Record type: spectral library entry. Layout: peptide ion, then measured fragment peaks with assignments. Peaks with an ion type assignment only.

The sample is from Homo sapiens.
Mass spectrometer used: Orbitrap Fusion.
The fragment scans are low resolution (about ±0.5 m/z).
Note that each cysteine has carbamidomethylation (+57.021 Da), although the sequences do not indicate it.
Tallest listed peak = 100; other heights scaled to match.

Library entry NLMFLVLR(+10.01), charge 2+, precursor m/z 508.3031
- 104.16 = 14 Imm-M
- 120.17 = 8 Imm-F
- 167.07 = 3 y1-H2O
- 185.15 = 25 y1
- 200.13 = 100 a2
- 211.08 = 2 b2-NH3
- 228.13 = 24 b2
- 280.17 = 10 y2-H2O
- 298.19 = 7 y2
- 341.14 = 2 b3-H2O
- 342.09 = 4 b3-NH3
- 359.17 = 11 b3
- 379.22 = 5 y3-H2O
- 397.31 = 13 y3
- 398.26 = 2 y3 isotope
- 510.38 = 24 y4
- 511.34 = 6 y4 isotope
- 657.44 = 68 y5
- 658.42 = 22 y5 isotope
- 788.48 = 81 y6
- 789.42 = 39 y6 isotope
Match confidence: 0.99

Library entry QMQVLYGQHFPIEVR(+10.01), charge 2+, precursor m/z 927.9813
- 167.06 = 20 y1-H2O
- 185.11 = 36 y1
- 232.11 = 13 a2
- 242.09 = 22 b2-H2O
- 260.06 = 31 b2
- 284.19 = 54 y2
- 370.15 = 27 b3-H2O
- 371.14 = 81 b3-NH3
- 372.11 = 15 b3-NH3 isotope
- 388.15 = 43 b3
- 389.07 = 15 b3 isotope
- 413.23 = 16 y3
- 469.21 = 24 b4-H2O
- 470.19 = 47 b4-NH3
- 471.24 = 13 b4-NH3 isotope
- 487.21 = 19 b4
- 582.36 = 11 b5-H2O
- 583.24 = 16 b5-NH3
- 605.31 = 13 y5-H2O
- 623.38 = 83 y5
- 624.31 = 36 y5 isotope
- 628.42 = 11 y10++
- 685.32 = 11 y11++
- 746.38 = 14 b6-NH3
- 770.42 = 43 y6
- 771.43 = 22 y6 isotope
- 907.45 = 42 y7
- 908.46 = 25 y7 isotope
- 919.18 = 36 parent-H2O++
- 1035.45 = 14 y8
- 1036.47 = 12 y8 isotope
- 1068.44 = 13 b9-NH3
- 1085.53 = 11 b9
- 1092.53 = 100 y9
- 1093.53 = 63 y9 isotope
- 1215.53 = 11 b10-NH3
- 1255.57 = 94 y10
- 1256.54 = 75 y10 isotope
- 1368.62 = 67 y11
- 1369.64 = 61 y11 isotope
- 1467.70 = 27 y12
- 1468.71 = 25 y12 isotope
- 1595.79 = 12 y13
Match confidence: 0.99